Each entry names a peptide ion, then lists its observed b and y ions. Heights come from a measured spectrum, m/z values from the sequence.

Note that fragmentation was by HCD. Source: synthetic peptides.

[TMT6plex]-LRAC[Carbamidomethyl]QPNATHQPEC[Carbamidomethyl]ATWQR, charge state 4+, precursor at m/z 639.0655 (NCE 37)
BEGIN PEAKS
	175.119 = 26 (y1)
	303.178 = 4 (y2)
	429.745 = 10 (b5²⁺)
	460.245 = 12 (b10³⁺)
	489.257 = 10 (y3)
	502.931 = 30 (b11³⁺)
	524.237 = 16 (y8²⁺)
	535.292 = 34 (b7²⁺)
	570.811 = 38 (b8²⁺)
	578.297 = 4 (b13³⁺)
	590.305 = 12 (y4)
	621.335 = 100 (b9²⁺)
	631.640 = 2 (b14³⁺)
	661.342 = 14 (y5)
	689.864 = 30 (b10²⁺)
	753.893 = 14 (b11²⁺)
	821.372 = 34 (y6)
	858.482 = 4 (b5)
	950.415 = 14 (y7)
	1047.468 = 82 (y8)
	1069.577 = 4 (b7)
	1140.615 = 2 (b8)
	1175.526 = 4 (y9)
	1241.662 = 8 (b9)
END PEAKS

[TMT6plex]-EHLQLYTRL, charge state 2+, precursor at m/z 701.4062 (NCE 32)
BEGIN PEAKS
	288.203 = 8 (y2)
	359.213 = 100 (b1)
	369.211 = 62 (b4²⁺)
	389.251 = 9 (y3)
	425.753 = 63 (b5²⁺)
	496.272 = 55 (b2)
	507.285 = 12 (b6²⁺)
	522.303 = 18 (y8²⁺)
	552.314 = 15 (y4)
	557.808 = 11 (b7²⁺)
	609.356 = 42 (b3)
	635.859 = 84 (b8²⁺)
	665.398 = 19 (y5)
	737.414 = 57 (b4)
	793.457 = 43 (y6)
	850.498 = 36 (b5)
	906.541 = 36 (y7)
	1013.562 = 17 (b6)
	1043.600 = 58 (y8)
	1114.609 = 7 (b7)
END PEAKS

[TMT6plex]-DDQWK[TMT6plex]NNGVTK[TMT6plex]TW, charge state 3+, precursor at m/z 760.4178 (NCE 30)
BEGIN PEAKS
	205.097 = 3 (y1)
	306.145 = 4 (y2)
	345.197 = 37 (b1)
	460.224 = 100 (b2)
	566.314 = 40 (b5²⁺)
	588.283 = 16 (b3)
	623.335 = 27 (b6²⁺)
	663.403 = 11 (y3)
	680.357 = 40 (b7²⁺)
	708.867 = 28 (b8²⁺)
	753.446 = 25 (y9²⁺)
	758.401 = 35 (b9²⁺)
	764.450 = 35 (y4)
	774.362 = 10 (b4)
	808.925 = 9 (b10²⁺)
	846.485 = 11 (y10²⁺)
	863.519 = 6 (y5)
	910.515 = 46 (y11²⁺)
	920.540 = 15 (y6)
	968.028 = 16 (y12²⁺)
	1034.583 = 7 (y7)
	1131.620 = 2 (b5)
	1148.626 = 8 (y8)
	1359.706 = 2 (b7)
END PEAKS

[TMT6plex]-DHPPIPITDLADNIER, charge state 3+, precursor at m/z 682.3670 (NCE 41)
BEGIN PEAKS
	175.119 = 16 (y1)
	241.632 = 6 (b2²⁺)
	290.158 = 15 (b3²⁺)
	304.162 = 2 (y2)
	338.684 = 4 (b4²⁺)
	345.197 = 27 (b1)
	395.226 = 11 (b5²⁺)
	417.246 = 2 (y3)
	482.256 = 100 (b2)
	531.289 = 24 (y4)
	579.309 = 9 (b3)
	580.301 = 2 (y10²⁺)
	646.315 = 4 (y5)
	676.362 = 2 (b4)
	717.353 = 8 (y6)
	789.446 = 7 (b5)
	830.437 = 17 (y7)
	945.464 = 6 (y8)
	1046.511 = 17 (y9)
	1159.595 = 5 (y10)
	1256.648 = 14 (y11)
END PEAKS

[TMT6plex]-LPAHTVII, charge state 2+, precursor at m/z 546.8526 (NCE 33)
BEGIN PEAKS
	245.186 = 6 (y2)
	324.705 = 39 (b4²⁺)
	343.254 = 4 (b1)
	375.229 = 100 (b5²⁺)
	375.729 = 34 (y7²⁺)
	424.763 = 34 (b6²⁺)
	481.305 = 14 (b7²⁺)
	511.344 = 18 (b3)
	648.403 = 7 (b4)
	749.451 = 3 (b5)
	750.451 = 2 (y7)
	848.519 = 2 (b6)
END PEAKS

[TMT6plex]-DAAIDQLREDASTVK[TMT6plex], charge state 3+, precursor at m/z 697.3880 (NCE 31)
BEGIN PEAKS
	345.197 = 12 (b1)
	376.276 = 20 (y1)
	416.234 = 4 (b2)
	475.344 = 6 (y2)
	487.271 = 7 (b3)
	556.817 = 8 (b8²⁺)
	567.819 = 2 (y8²⁺)
	576.392 = 7 (y3)
	600.355 = 11 (b4)
	621.338 = 4 (b9²⁺)
	624.361 = 3 (y9²⁺)
	663.424 = 12 (y4)
	678.852 = 62 (b10²⁺)
	688.391 = 100 (y10²⁺)
	714.370 = 6 (b11²⁺)
	715.382 = 53 (b5)
	734.461 = 31 (y5)
	745.904 = 4 (y11²⁺)
	757.886 = 3 (b12²⁺)
	802.446 = 5 (y12²⁺)
	808.410 = 6 (b13²⁺)
	837.965 = 7 (y13²⁺)
	843.441 = 12 (b6)
	849.488 = 8 (y6)
	857.944 = 9 (b14²⁺)
	873.483 = 30 (y14²⁺)
	956.525 = 5 (b7)
	978.531 = 8 (y7)
	1356.696 = 2 (b10)
END PEAKS

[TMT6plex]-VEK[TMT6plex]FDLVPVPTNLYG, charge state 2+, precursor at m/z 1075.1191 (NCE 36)
BEGIN PEAKS
	239.103 = 6 (y2)
	329.239 = 4 (b1)
	458.281 = 5 (b2)
	645.397 = 100 (b7²⁺)
	664.330 = 13 (y6)
	693.924 = 28 (b8²⁺)
	743.458 = 40 (b9²⁺)
	815.539 = 9 (b3)
	842.508 = 2 (b11²⁺)
	860.451 = 2 (y8)
	899.529 = 4 (b12²⁺)
	956.071 = 1 (b13²⁺)
	962.608 = 6 (b4)
	1077.635 = 54 (b5)
	1190.719 = 33 (b6)
	1289.787 = 46 (b7)
	1386.840 = 6 (b8)
	1485.908 = 13 (b9)
END PEAKS

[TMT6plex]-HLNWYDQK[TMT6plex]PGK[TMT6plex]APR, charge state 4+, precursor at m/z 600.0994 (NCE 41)
BEGIN PEAKS
	175.119 = 84 (y1)
	184.118 = 9 (b1²⁺)
	272.172 = 26 (y2)
	297.682 = 26 (b3²⁺)
	343.209 = 12 (y3)
	367.229 = 100 (b1)
	390.721 = 7 (b4²⁺)
	404.604 = 5 (y7³⁺)
	427.774 = 40 (y6²⁺)
	447.291 = 77 (y8³⁺)
	480.313 = 44 (b2)
	485.633 = 5 (y9³⁺)
	529.766 = 2 (b6²⁺)
	539.987 = 12 (y10³⁺)
	594.356 = 81 (b3)
	606.403 = 9 (y7²⁺)
	640.028 = 9 (y12³⁺)
	670.432 = 44 (y8²⁺)
	677.723 = 12 (y13³⁺)
	685.730 = 5 (b11³⁺)
	709.409 = 5 (b12³⁺)
	727.946 = 30 (y9²⁺)
	741.760 = 16 (b13³⁺)
	772.425 = 12 (b8²⁺)
	780.435 = 23 (b4)
	809.477 = 30 (y10²⁺)
	820.951 = 12 (b9²⁺)
	854.541 = 60 (y6)
	943.499 = 7 (b5)
	959.539 = 21 (y12²⁺)
	1016.081 = 23 (y13²⁺)
	1058.526 = 44 (b6)
END PEAKS

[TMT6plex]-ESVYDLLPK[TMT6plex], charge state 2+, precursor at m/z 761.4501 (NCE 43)
BEGIN PEAKS
	359.213 = 28 (b1)
	376.276 = 20 (y1)
	446.245 = 34 (b2)
	473.328 = 100 (y2)
	545.313 = 20 (b3)
	586.413 = 9 (y3)
	699.497 = 5 (y4)
	708.377 = 8 (b4)
	814.524 = 2 (y5)
	823.404 = 76 (b5)
	936.488 = 18 (b6)
	977.587 = 2 (y6)
	1049.572 = 6 (b7)
END PEAKS

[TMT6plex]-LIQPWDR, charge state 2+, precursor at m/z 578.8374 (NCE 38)
BEGIN PEAKS
	175.119 = 100 (y1)
	290.146 = 7 (y2)
	343.254 = 49 (b1)
	456.338 = 52 (b2)
	573.278 = 24 (y4)
	584.397 = 80 (b3)
	701.337 = 9 (y5)
	814.421 = 29 (y6)
	867.529 = 5 (b5)
	982.556 = 24 (b6)
END PEAKS